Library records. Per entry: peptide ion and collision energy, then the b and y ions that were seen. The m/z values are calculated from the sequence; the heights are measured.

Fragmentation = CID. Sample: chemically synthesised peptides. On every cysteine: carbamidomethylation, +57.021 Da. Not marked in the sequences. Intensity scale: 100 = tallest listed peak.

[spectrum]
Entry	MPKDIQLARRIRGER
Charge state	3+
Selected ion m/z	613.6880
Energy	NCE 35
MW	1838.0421
Product m/z	Int.	annotation
1053.587	2	b9
854.508	8	y14 2+
832.972	100	b14 2+
826.449	4	b7
805.982	4	y13 2+
768.451	35	b13 2+
741.934	9	y12 2+
739.940	15	b12 2+
713.365	2	b6
684.421	30	y11 2+
630.368	1	y5
605.348	2	b10 2+
585.307	12	b5
527.297	2	b9 2+
507.307	2	y8 2+
472.222	13	b4
393.738	1	y6 2+
361.183	2	y3
357.195	3	b3
175.119	4	y1

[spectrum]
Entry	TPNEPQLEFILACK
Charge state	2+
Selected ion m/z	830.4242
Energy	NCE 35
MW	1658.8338
Product m/z	Int.	annotation
1513.736	1	b13
1461.741	7	y12
1353.705	4	b12
1347.698	9	y11
1282.668	5	b11
1218.655	100	y10
1169.584	7	b10
1121.602	4	y9
1056.500	4	b9
993.544	11	y8
909.431	4	b8
880.460	15	y7
780.389	23	b7
751.417	16	y6
731.374	6	y12 2+
674.352	2	y11 2+
667.305	2	b6
609.831	18	y10 2+
604.349	8	y5
491.265	16	y4
442.193	27	b4
378.181	11	y3
313.151	3	b3
307.143	7	y2

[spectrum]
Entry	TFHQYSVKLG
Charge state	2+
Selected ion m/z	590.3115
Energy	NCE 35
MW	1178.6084
Product m/z	Int.	annotation
991.500	21	b8
931.500	13	y8
863.405	43	b7
794.441	22	y7
764.336	18	b6
677.304	18	b5
666.382	24	y6
552.795	100	b9 2+
539.788	6	y9 2+
514.241	20	b4
503.319	24	y5
496.253	17	b8 2+
466.253	95	y8 2+
432.206	3	b7 2+
416.287	4	y4
397.724	2	y7 2+
386.182	18	b3
382.672	1	b6 2+
317.218	12	y3
249.123	5	b2
189.123	6	y2